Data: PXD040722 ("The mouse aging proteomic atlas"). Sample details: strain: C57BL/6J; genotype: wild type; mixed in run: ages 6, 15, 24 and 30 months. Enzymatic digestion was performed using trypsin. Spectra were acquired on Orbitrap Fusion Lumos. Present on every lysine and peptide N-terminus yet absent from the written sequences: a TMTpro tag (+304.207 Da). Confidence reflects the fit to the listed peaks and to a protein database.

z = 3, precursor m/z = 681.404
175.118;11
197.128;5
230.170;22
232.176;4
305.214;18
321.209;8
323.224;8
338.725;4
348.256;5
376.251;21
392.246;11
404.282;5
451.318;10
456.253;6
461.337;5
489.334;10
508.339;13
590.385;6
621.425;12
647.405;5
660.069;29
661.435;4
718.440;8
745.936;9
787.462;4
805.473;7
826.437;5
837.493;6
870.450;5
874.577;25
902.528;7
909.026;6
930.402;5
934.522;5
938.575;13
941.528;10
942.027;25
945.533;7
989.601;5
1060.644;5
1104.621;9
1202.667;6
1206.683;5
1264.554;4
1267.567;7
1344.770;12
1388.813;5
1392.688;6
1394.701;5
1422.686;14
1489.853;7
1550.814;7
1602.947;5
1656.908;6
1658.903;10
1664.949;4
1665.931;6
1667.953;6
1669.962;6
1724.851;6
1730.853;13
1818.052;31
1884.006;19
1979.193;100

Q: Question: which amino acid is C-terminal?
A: Arginine, i.e. R.

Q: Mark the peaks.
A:
660.069  prec-64^3
874.577  y5-64
376.251  b1
305.214  cleaved tag
938.575  y5
175.118  y1
489.334  b2
1104.621  b9
718.440  b5
1489.853  y12-64
805.473  b6
590.385  b3
989.601  b8
1602.947  y13-64
348.256  a1
1388.813  y11-64
461.337  a2
1060.644  y7-64
647.405  b4
661.435  y3-17
787.462  b6-18

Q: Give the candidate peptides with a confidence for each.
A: AITGASLADIM[Oxidation]AKR
Match confidence: confident, 99%
Close rivals: -

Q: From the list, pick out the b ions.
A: b1, b2, b3, b4, b5, b6, b8 and b9.

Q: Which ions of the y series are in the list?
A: y1 and y5.

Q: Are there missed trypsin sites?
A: 1, C-terminal to K13.

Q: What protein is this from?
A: Large ribosomal subunit protein eL24 (Rpl24, Q8BP67), residues 81 to 94.